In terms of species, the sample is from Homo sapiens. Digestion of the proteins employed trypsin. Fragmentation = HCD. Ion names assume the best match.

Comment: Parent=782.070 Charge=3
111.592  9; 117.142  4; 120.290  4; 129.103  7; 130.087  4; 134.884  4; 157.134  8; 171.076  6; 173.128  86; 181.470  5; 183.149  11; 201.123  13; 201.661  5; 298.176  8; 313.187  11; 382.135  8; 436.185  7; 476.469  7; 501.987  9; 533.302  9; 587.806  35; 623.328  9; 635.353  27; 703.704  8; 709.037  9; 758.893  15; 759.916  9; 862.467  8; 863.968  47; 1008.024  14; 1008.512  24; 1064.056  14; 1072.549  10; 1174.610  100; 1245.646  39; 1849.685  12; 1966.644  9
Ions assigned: y5 533.302, y11 1174.610, y11++ 587.806, y12 1245.646, y12++ 623.328, y15++ 758.893, y17++ 863.968, y20++ 1008.512, y21++ 1072.549, b2 201.123, a2 173.128, internal-SPI 298.176
Shortlist:
#1 TVQSN[+0.9840]SPISALAPTGKEEGLSTR | low
#2 TVQ[+0.9840]SNSPISALAPTGKEEGLSTR | very low
Precursor neutral mass: 2343.188 Da